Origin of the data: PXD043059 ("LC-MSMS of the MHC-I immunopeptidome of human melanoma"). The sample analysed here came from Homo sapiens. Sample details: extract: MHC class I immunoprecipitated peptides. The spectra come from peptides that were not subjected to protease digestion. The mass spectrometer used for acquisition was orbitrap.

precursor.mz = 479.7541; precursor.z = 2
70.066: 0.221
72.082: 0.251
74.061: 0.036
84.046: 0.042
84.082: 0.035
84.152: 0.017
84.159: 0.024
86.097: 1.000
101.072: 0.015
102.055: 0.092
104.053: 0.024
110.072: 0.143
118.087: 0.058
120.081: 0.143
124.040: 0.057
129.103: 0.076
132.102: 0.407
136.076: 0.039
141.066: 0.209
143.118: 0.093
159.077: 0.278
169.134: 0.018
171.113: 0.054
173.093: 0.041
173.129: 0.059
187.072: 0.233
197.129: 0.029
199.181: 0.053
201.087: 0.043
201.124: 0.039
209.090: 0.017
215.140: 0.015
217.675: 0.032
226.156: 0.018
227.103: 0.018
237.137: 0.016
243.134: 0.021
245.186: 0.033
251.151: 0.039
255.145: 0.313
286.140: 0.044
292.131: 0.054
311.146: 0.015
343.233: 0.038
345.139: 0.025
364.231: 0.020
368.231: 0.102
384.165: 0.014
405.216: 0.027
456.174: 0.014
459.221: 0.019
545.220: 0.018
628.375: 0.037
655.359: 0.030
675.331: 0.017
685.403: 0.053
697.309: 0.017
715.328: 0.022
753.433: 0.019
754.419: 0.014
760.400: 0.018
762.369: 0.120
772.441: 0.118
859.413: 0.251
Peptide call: GESGFLLHV
Confidence: firm, 99%
PTMs: none | Elemental formula: C44H67N11O13 | Precursor mass error: +1.7 ppm | Share of listed intensity explained: 55% | Bond coverage: 6 of 8 | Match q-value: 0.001 | From protein: Protein FAM234A (FAM234A, Q9H0X4) | Protein's organism: Homo sapiens
Fragment assignments:
y1: 118.087
y2: 255.145
y3: 368.231
y5: 628.375
y6: 685.403
y7: 772.441
b2: 187.072
y2-18: 237.137
y7-18: 754.419
a2: 159.077
int LH: 251.151
int SGF: 292.131
int SGFL: 405.216
immonium V: 72.082
immonium E-18: 84.046
immonium L/I: 86.097
immonium E: 102.055
immonium H: 110.072
immonium F: 120.081